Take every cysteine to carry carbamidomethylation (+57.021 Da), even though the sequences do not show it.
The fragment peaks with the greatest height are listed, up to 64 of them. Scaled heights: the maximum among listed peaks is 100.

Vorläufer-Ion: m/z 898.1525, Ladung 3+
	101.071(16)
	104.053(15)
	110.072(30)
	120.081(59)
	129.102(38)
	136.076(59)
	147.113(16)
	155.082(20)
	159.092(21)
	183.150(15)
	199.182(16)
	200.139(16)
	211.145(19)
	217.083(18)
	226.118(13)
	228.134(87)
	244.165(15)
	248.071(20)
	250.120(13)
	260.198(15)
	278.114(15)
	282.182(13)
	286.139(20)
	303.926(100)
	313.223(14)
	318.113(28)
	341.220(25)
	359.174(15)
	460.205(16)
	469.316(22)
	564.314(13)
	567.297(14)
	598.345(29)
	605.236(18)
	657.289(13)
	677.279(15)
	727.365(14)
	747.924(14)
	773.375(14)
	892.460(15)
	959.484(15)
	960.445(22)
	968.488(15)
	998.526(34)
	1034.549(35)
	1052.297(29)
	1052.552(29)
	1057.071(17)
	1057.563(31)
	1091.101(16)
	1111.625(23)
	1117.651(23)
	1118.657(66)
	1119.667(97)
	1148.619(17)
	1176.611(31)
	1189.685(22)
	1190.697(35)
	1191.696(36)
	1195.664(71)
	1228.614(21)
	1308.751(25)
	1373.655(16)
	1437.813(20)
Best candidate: GGLLGDLASSDVAVELPFTLMHPKPK [90%]
Mods: none | Formula: C122H198N30O36S | Backbone bonds with an ion: 9 of 25 | From protein: Beta-arrestin-1 (Arrb1, Q8BWG8) | Residues: 332-357 | Taxon: Mus musculus | Residues whose order the peaks leave open: G1-L3, G5-A8, S9-V14, P17-H22, P23-K24
Ions assigned: 228.134 = b_3, 1195.664 = y_10, 120.081 = imm(F), 129.102 = y_1-H2O, 998.526 = y_18²⁺, 1176.611 = y_22²⁺, 110.072 = imm(H), 598.345 = y_10²⁺, 341.220 = b_4, 1308.751 = y_11, 469.316 = y_4, 1437.813 = y_12, 286.139 = internal-LGD, 147.113 = y_1, 200.139 = a_3, 892.460 = prec-NH3³⁺, 104.053 = imm(M), 244.165 = y_2, 313.223 = a_4, 727.365 = internal-PFTLMH

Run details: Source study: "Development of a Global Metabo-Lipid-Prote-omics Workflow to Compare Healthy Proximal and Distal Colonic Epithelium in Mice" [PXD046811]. Sampled organism(s): Mus musculus. Protein digestion was performed with trypsin. Mass spectrometer Q Exactive HF-X, fragmentation HCD.